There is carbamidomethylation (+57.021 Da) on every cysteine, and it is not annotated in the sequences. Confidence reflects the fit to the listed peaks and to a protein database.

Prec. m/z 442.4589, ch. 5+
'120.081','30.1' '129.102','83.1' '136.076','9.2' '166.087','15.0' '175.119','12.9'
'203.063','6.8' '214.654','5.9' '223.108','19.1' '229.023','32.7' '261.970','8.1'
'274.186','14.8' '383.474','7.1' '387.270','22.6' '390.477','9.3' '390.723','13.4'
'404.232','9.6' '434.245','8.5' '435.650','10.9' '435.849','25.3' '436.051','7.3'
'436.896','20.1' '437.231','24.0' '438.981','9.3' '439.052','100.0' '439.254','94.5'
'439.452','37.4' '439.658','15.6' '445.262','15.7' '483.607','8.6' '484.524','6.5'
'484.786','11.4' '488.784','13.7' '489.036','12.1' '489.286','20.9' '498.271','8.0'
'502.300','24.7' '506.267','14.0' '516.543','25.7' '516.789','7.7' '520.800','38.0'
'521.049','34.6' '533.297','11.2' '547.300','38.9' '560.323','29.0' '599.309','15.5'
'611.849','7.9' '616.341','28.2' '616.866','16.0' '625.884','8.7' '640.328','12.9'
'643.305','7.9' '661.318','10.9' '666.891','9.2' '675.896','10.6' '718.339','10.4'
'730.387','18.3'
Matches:
* KQGPRTRVAAAITKNNDLVR (0.90)
Modifications: none
Elemental formula: C93H166N34O28
Precursor mass error: -1.3 ppm
Matched intensity: 44%
Cleavages seen: 7 of 19
Order not shown by the fragments: K1-T13
Identified fragments: 120.081 [b2-18^2], 175.119 [y1], 274.186 [y2], 387.270 [y3], 404.232 [b7-17^2], 439.052 [parent-17^5], 439.254 [parent-17^5+i], 439.452 [parent-17^5+2i], 489.286 [b9-17^2], 502.300 [y4], 560.323 [b11-17^2], 599.309 [y5-17], 616.341 [y5], 616.866 [b12-17^2], 666.891 [b13-18^2], 675.896 [b13^2], 730.387 [y6]

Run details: Sample organism: Homo sapiens. Sample details: material: frontal cortex; clinical group: Alzheimer's disease. For digestion, Lys-N was used. Acquired on Orbitrap Eclipse with HCD.